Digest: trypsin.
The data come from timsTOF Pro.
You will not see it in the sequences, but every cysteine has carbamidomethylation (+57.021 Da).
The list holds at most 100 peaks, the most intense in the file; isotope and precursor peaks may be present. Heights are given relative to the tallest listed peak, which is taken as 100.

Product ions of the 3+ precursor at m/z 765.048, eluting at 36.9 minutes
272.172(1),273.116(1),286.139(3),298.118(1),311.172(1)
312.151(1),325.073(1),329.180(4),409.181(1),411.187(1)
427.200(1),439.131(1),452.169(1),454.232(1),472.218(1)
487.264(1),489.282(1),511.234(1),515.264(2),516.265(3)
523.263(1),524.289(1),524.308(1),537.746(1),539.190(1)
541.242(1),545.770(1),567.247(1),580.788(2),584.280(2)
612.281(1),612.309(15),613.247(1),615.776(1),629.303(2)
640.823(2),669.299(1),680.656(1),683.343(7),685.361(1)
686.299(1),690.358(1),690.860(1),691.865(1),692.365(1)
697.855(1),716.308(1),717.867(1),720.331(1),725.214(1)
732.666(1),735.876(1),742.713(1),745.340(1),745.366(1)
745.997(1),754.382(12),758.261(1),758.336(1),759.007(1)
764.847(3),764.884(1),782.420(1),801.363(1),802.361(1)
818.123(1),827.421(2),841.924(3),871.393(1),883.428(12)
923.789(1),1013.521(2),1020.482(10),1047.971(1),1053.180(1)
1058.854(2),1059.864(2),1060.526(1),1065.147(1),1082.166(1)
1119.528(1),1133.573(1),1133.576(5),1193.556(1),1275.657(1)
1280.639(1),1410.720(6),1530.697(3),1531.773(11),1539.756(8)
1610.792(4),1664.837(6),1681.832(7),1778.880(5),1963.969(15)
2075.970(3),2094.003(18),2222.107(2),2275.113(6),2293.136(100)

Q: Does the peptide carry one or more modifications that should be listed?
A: Modifications to report: none.

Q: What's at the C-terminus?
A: Arginine (R)

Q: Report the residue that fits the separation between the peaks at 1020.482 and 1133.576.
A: The gap amounts to 113.094; the matching residue is leucine or isoleucine (L/I) at residue mass 113.084.

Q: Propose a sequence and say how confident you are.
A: {"AKEWNGDLVFLHEAAPGPADR": "near certain, 99%"}

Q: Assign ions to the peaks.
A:
- y(2)-NH3, 273.116
- int(GDL), 286.139
- b(3)-H2O, 311.172
- b(3)-NH3, 312.151
- b(3), 329.180
- int(HEAA), 409.181
- a(4), 487.264
- b(4), 515.264
- b(10)(2+), 580.788
- b(5)-NH3, 612.281
- y(6), 612.309
- b(5), 629.303
- y(12)(2+), 640.823
- b(6)-NH3, 669.299
- y(7), 683.343
- y(13)(2+), 690.358
- y(13)(2+) iso1, 690.860
- y(8), 754.382
- b(7), 801.363
- b(7) iso1, 802.361
- y(9), 883.428
- y(10), 1020.482
- y(11), 1133.576
- y(12), 1280.639
- b(12), 1410.720
- b(13), 1539.756
- b(14), 1610.792
- y(16), 1664.837
- b(15), 1681.832
- b(16), 1778.880
- y(19)-H2O, 2075.970
- y(19), 2094.003
- y(20), 2222.107
- parent, 2293.136

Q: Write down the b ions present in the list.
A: b3, b4, b5, b7, b10, b12, b13, b14, b15 and b16.